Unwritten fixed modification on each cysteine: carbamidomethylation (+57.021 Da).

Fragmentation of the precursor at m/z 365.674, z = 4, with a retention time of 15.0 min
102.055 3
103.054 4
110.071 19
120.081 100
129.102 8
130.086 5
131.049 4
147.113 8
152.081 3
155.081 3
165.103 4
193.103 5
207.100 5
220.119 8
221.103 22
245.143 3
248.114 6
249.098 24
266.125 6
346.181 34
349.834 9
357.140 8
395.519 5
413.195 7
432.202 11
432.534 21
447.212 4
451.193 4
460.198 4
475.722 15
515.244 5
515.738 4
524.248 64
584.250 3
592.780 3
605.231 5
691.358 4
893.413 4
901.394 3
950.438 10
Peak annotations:
y1 +K: 147.113
y5: 691.358
y5++: 346.181
y7 +SD: 893.413
y7++: 447.212
y8 +G: 950.438
y8++: 475.722
y9++ +P: 524.248
y9+++: 349.834
y10++ +H: 592.780
b3 +FQH: 413.195
b3++: 207.100
y1-H2O: 129.102
y1-NH3: 130.086
y9-H2O++: 515.244
y9-NH3++: 515.738
b10-NH3++: 584.250
internal PG: 155.081
internal QH: 266.125
internal PGSD: 357.140
Imm-E: 102.055
Imm-H: 110.071
Imm-F: 120.081
Candidate: FQHPGSDMRQEK
How sure: 0.99
Monoisotopic mass: 1458.6674 Da; Explained intensity: 71%; Backbone bonds with an ion: 6 of 11; From protein: Caveolae-associated protein 2 (CAVIN2, O95810); Species: Homo sapiens; Measured neutral mass: 1458.667 Da; Order not fixed by the main ion series: F1-Q2, S6-D7, M8-E11

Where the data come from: The sample derives from Homo sapiens. The protein sample was treated with trypsin for digestion. The spectra were recorded with HCD fragmentation.